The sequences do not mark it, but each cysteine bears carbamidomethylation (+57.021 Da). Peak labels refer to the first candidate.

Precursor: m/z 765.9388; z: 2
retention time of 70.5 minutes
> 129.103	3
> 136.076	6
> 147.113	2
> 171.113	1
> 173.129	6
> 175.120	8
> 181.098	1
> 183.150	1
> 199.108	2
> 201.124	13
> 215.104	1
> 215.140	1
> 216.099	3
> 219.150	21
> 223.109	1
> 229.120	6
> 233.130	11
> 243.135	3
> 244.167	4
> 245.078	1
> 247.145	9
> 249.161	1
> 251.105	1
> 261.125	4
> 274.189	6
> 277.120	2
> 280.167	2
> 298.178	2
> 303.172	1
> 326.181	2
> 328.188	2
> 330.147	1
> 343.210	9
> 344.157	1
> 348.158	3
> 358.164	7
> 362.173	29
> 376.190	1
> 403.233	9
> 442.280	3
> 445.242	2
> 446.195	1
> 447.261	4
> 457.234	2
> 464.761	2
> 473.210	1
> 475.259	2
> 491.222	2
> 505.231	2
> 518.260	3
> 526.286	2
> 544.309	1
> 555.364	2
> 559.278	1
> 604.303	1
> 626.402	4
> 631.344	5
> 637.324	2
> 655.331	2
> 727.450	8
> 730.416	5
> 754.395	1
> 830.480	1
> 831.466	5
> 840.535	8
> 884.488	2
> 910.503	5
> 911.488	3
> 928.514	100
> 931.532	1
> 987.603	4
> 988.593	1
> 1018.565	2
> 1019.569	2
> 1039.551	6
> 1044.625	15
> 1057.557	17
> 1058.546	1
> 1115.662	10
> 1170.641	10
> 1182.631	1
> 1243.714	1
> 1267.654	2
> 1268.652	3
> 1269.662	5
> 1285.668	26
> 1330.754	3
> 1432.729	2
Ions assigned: y1+ 175.120; y3+ 343.210; y4+ 442.280; y5+ 555.364; y6+ 626.402; y7+ 727.450; y8+ 840.535; y9+ 987.603; y10+ 1044.625; y11+ 1115.662; y12+ 1243.714; y13+ 1330.754; b2+ 201.124; y3-NH3+ 326.181; a2+ 173.129; int SQAG 344.157
Proposed peptide: SLSQAGFLTALVPAR [0.99]
PTMs: none | Formula: C69H115N19O20 | Error: +4.2 ppm | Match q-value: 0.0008 | Protein: 4F2 cell-surface antigen heavy chain (SLC3A2, A0A6J2BXZ8) | Location: 337-351 | Taxon: Zalophus californianus | Neutral mass: 1529.863 Da | Order not fixed by the main ion series: S1-L2, P13-A14

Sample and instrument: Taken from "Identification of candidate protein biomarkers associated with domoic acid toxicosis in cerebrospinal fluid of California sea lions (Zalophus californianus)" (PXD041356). Sample species: Zalophus californianus. The sample: material: cerebrospinal fluid; setting: stranded animals in rehabilitation, collected post-mortem. Protease: trypsin. Recorded on Orbitrap Fusion Lumos.